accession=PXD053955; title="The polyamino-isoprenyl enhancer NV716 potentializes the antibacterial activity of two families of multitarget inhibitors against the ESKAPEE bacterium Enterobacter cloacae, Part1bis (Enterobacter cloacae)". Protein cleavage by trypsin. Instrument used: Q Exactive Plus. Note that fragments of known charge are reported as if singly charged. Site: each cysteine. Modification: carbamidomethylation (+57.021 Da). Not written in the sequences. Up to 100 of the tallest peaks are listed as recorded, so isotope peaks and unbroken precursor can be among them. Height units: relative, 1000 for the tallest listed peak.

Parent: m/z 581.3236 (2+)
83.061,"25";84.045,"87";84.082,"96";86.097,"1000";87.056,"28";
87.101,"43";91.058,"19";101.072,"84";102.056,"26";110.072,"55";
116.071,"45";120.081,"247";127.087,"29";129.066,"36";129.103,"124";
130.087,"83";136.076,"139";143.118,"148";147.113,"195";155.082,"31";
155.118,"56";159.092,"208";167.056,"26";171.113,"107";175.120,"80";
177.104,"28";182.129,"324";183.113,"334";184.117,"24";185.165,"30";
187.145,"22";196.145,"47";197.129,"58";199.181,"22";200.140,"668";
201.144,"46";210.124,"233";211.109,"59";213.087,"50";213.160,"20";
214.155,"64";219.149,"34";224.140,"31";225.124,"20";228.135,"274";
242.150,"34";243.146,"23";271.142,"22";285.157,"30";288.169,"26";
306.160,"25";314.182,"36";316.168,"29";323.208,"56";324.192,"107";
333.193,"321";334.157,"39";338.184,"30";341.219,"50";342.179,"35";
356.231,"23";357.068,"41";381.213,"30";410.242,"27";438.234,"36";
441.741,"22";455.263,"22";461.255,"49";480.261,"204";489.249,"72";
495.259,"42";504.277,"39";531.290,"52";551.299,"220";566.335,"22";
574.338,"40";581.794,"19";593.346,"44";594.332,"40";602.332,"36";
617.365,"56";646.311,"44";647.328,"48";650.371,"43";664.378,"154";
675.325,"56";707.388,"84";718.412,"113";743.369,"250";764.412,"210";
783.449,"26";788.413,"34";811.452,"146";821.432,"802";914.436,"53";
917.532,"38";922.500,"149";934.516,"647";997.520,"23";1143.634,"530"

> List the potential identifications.
QVLGGGVAFWK
Confidence in the match: almost certain, 99%

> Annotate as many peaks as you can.
immonium Q-17	84.045
immonium K-17	84.082
immonium L/I	86.097
immonium L/I M+1	87.101
a1	101.072
immonium F	120.081
y1-18	129.103
y1-17	130.087
int LG-28	143.118
y1	147.113
immonium W	159.092
int LG	171.113
int VL-28	185.165
a2	200.140
a2 M+1	201.144
b2-18	210.124
b2-17	211.109
int VL	213.160
b2	228.135
int GGGV	271.142
int LGGG	285.157
int FW-28	306.160
y2-17	316.168
b3-18	323.208
b3-17	324.192
y2	333.193
int FW	334.157
b3	341.219
b4-17	381.213
b5-17	438.234
b5	455.263
y3	480.261
b6-17	495.259
y4	551.299
b7-18	593.346
b7-17	594.332
y5	650.371
b8-18	664.378
y6	707.388
y7	764.412
b9-18	811.452
y8	821.432
y9	934.516
b10-18	997.520

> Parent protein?
TIGR01777 family protein (HWQ14_11985, A0A7H8UEL8), residues 39 to 49.

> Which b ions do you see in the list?
b2, b3 and b5.

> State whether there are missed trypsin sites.
There are none.